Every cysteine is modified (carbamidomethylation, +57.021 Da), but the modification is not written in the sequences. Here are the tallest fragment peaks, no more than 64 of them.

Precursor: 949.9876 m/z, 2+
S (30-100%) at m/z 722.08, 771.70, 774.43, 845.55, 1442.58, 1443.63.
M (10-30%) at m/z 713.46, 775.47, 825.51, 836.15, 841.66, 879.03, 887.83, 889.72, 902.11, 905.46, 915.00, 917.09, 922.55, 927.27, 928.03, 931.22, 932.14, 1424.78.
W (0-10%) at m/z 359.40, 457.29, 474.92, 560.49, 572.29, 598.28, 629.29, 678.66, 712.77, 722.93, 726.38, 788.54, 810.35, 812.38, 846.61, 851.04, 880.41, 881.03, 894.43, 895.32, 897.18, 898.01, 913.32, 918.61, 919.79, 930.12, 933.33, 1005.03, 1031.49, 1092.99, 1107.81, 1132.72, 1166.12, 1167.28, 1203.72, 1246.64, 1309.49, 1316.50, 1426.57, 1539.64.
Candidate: MLIVPVNTADAPSDTAAGR, 0.99
PTMs: none
Formula: C80H135N23O28S
Monoisotopic mass: 1897.9568 Da
Matched intensity: 46%
Source protein: Mid2 domain-containing protein (M408DRAFT_329731, A0A0C3B9M2)
Taxon: Serendipita vermifera
Precursor neutral mass: 1897.961 Da
Order not fixed by the main ion series: M1-I3, P5-V6, A9-D10, P12-D14, T15-R19
Annotated peaks:
y15: 1442.58
y15++: 722.08
y15 iso1: 1443.63
y9: 845.55
y16++: 771.70
y8: 774.43
b9-NH3: 922.55
b14: 1424.78
y8 iso1: 775.47
y9 iso1: 846.61
y12: 1132.72
y11: 1031.49
y13: 1246.64
y6-H2O: 572.29
b11-H2O: 1107.81

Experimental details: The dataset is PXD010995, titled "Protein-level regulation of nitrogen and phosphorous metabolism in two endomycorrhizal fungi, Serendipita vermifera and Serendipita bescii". The sample was sourced from Serendipita vermifera MAFF 305830. Experimental condition: method: 2D LC-MS/MS, LTQ Orbitrap. Proteins were cut into peptides with trypsin. Expect fragment mass errors of up to 0.5 m/z.